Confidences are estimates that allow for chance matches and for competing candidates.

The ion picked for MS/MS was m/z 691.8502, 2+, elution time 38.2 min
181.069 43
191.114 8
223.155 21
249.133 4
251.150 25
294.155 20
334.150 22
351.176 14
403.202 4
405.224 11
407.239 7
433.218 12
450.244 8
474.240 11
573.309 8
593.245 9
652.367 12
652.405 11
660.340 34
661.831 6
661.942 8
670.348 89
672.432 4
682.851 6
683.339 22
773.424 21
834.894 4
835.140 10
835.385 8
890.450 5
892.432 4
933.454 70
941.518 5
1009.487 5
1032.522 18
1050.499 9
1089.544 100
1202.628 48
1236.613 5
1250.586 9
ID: (carb)-HLGVC(cam)ISVANNR
Estimated confidence: 50%
Lower-ranked matches: (carb)-HIGVC(cam)ISVANNR 50%
Precursor neutral mass: 1381.686 Da
Marked peaks for the first candidate:
181.069 43 [b1]
191.114 8 [n/a]
223.155 21 [n/a]
249.133 4 [n/a]
251.150 25 [n/a]
294.155 20 [b2]
334.150 22 [n/a]
351.176 14 [b3]
403.202 4 [y3]
405.224 11 [n/a]
407.239 7 [n/a]
433.218 12 [n/a]
450.244 8 [b4]
474.240 11 [y4]
573.309 8 [y5]
593.245 9 [n/a]
652.367 12 [n/a]
652.405 11 [n/a]
660.340 34 [y6]
661.831 6 [n/a]
661.942 8 [n/a]
670.348 89 [n/a]
672.432 4 [n/a]
682.851 6 [p-H2O++]
683.339 22 [p-NH3++]
773.424 21 [y7]
834.894 4 [n/a]
835.140 10 [n/a]
835.385 8 [n/a]
890.450 5 [n/a]
892.432 4 [n/a]
933.454 70 [y8]
941.518 5 [n/a]
1009.487 5 [n/a]
1032.522 18 [y9]
1050.499 9 [n/a]
1089.544 100 [y10]
1202.628 48 [y11]
1236.613 5 [n/a]
1250.586 9 [n/a]

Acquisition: The sample was prepared from Homo sapiens. The sample: strain: BT-474; material: cultured breast cancer cells; extract: full proteome, hydrophilic strong anion exchange fractionation; fraction: 1. Digest: trypsin. Fragmentation | HCD.